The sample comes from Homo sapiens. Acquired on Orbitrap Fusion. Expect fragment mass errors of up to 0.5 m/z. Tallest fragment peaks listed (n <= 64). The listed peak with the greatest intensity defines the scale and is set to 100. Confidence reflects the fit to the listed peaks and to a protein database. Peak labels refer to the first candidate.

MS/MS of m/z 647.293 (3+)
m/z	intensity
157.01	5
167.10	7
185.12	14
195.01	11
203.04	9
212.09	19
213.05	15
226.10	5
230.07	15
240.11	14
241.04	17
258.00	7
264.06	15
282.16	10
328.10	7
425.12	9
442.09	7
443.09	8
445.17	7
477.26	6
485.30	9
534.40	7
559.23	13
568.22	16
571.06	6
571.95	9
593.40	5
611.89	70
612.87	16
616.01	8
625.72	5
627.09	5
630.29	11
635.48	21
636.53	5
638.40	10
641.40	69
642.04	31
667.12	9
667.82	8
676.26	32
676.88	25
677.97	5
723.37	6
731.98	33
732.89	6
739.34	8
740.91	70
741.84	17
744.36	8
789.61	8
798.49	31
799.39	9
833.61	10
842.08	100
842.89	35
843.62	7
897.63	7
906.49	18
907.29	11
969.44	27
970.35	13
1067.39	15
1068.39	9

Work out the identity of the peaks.
y1 +R(+10.01)	185.12
y2 +P	282.16
y3 +Y	445.17
y4 +N	559.23
y5 +A	630.29
y6 +N	744.36
y8 +PQ	969.44
y8 2+	485.30
y9 2+ +R(+10.01)	568.22
y10 2+ +S	611.89
y11 2+ +E	676.26
y12 2+ +E	740.91
y13 2+ +D	798.49
y14 2+ +S	842.08
y15 2+ +E	906.49
b2 +QE	258.00
y1-H2O	167.10
y12-H2O 2+	731.98
y13-H2O 2+	789.61
y15-H2O 2+	897.63
b2-H2O	240.11
b2-NH3	241.04
b3-NH3	328.10
b4-H2O	442.09
b4-NH3	443.09
b5-H2O	571.06
b13-H2O 2+	739.34
a2	230.07
parent-H2O 3+	641.40
y8 M+1	970.35

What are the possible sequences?
QESDEESR(+10.01)PQNANYPR(+10.01), almost certain, 99%

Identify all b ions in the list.
b2.

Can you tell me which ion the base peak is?
mz=842.08; ion=y14 2+; description=the last 14 residues (SDEESRPQNANYPR), charge 2+

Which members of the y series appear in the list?
y1, y2, y3, y4, y5, y6, y8, y9, y10, y11, y12, y13, y14 and y15.

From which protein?
Transcription intermediary factor 1-alpha (TRIM24, O15164), residues 742 to 757.